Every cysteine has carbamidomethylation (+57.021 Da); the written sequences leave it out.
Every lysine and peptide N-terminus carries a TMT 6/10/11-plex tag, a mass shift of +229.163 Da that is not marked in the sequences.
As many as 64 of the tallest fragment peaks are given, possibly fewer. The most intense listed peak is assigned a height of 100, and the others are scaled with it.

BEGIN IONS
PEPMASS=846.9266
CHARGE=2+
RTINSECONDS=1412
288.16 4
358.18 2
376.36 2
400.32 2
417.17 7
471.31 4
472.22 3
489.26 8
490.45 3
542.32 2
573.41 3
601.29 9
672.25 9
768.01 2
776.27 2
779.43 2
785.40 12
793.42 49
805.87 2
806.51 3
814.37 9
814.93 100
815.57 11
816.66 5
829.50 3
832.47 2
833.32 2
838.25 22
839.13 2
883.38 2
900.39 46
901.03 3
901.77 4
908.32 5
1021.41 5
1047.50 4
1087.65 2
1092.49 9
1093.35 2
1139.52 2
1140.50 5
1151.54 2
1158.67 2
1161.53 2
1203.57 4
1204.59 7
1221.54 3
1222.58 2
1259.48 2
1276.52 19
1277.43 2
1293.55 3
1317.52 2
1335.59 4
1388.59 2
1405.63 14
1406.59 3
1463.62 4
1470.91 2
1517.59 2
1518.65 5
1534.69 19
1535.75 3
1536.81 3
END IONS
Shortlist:
#1 GANEAIDFNDELR (near certain)
PTMs: only the fixed ones; Calculated mass: 1691.8318 Da; Error: +4.1 ppm; Explained intensity: 48%; From protein: Lysine--tRNA ligase, heat inducible (lysU, P0A8N6); Order taken from the database: G1-A2
Interpreted peaks: 288.16: y2, 358.18: b2, 417.17: y3, 472.22: b3, 601.29: b4, 672.25: b5, 776.27: y6-NH3, 785.40: b6, 793.42: y6, 883.38: b7-NH3, 900.39: b7, 908.32: y7, 1021.41: y8, 1047.50: b8, 1092.49: y9, 1093.35: y9 M+1, 1161.53: b9, 1203.57: y10-H2O, 1204.59: y10-NH3, 1221.54: y10, 1222.58: y10 M+1, 1259.48: b10-NH3, 1276.52: b10, 1277.43: b10 M+1, 1317.52: y11-H2O, 1335.59: y11, 1405.63: b11, 1518.65: b12

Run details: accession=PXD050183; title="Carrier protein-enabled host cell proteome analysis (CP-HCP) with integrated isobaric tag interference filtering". The sample was obtained from Escherichia coli. The sample: strain: DH5-alpha; material: cell lysate digest; medium: LB broth. Protein cleavage by trypsin. Peptides were fragmented with CID and the spectra were recorded on Orbitrap Fusion. The fragment scans are low resolution (about ±0.5 m/z).